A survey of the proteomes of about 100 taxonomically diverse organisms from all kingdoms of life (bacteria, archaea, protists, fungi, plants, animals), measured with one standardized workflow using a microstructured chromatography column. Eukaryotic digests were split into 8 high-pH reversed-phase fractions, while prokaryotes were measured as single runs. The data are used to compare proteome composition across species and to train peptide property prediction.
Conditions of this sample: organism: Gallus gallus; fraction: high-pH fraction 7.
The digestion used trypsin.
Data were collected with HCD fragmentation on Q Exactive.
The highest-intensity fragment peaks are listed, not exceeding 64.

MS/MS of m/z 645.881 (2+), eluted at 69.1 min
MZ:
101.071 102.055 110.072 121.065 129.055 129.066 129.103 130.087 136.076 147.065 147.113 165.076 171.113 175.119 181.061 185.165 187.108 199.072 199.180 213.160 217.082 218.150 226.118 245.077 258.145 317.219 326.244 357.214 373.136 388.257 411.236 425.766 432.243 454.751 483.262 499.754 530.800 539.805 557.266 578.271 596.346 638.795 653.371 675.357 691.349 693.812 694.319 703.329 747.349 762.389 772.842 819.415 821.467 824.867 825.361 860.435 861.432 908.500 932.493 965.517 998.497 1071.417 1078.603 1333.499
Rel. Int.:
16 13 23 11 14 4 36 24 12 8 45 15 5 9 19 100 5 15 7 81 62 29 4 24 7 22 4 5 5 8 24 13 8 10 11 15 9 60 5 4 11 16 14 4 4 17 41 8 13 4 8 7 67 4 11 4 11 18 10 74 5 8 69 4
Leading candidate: VIIGSPAHQAGLK
Assignment confidence: secure, 99%
Modifications: none
Chemical formula: C58H99N17O16
Cleavages seen: 9 of 12
Observed mass: 1289.747 Da
Residues whose order the peaks leave open: P6-A7, H8-Q9, G11-L12
Fragment ions: 147.113 is y1 +K, 317.219 is y3 +GL, 388.257 is y4 +A, 653.371 is y6 +HQ, 821.467 is y8 +PA, 411.236 is y8++, 908.500 is y9 +S, 454.751 is y9++, 965.517 is y10 +G, 483.262 is y10++, 1078.603 is y11 +I, 539.805 is y11++, 596.346 is y12++ +I, 213.160 is b2 +VI, 326.244 is b3 +I, 129.103 is y1-H2O, 130.087 is y1-NH3, 530.800 is y11-H2O++, 185.165 is a2, 129.066 is int(AG), 171.113 is int(IG), 258.145 is int(IGS), 101.071 is Imm-Q, 110.072 is Imm-H